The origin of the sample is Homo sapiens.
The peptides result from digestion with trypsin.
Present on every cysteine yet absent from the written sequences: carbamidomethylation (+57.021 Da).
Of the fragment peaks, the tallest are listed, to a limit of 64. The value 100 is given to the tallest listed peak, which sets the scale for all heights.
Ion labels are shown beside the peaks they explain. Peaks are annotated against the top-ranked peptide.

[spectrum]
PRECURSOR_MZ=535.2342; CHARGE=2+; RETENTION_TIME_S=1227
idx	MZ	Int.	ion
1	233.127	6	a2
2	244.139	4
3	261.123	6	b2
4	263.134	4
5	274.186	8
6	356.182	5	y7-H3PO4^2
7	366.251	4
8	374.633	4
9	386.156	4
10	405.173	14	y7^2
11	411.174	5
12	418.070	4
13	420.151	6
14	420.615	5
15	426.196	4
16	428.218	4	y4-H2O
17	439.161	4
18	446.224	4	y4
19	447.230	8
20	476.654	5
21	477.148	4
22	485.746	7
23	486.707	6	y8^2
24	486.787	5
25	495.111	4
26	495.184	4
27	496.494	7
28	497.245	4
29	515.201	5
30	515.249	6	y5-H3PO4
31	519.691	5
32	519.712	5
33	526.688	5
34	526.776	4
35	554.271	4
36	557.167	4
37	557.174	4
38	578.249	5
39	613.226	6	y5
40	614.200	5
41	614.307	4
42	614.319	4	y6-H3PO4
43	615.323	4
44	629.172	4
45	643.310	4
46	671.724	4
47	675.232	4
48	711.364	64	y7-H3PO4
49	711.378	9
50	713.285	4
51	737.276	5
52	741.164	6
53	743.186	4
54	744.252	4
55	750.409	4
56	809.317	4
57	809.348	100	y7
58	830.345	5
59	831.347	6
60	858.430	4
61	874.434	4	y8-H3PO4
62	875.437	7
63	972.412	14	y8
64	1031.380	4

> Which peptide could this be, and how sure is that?
PYPVS[+79.9663]PSDK
Match confidence: very high, 98%
Alternatives: none close

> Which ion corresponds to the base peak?
m/z 809.348: y7, the last 7 residues (PVSPSDK), charge 1+.

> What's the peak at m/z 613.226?
m/z 613.226, ion y5, the last 5 residues (SPSDK), charge 1+.

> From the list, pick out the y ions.
y4, y5, y7 and y8.

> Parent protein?
Isoleucine--tRNA ligase, cytoplasmic (IARS1, P41252), residues 1043 to 1051.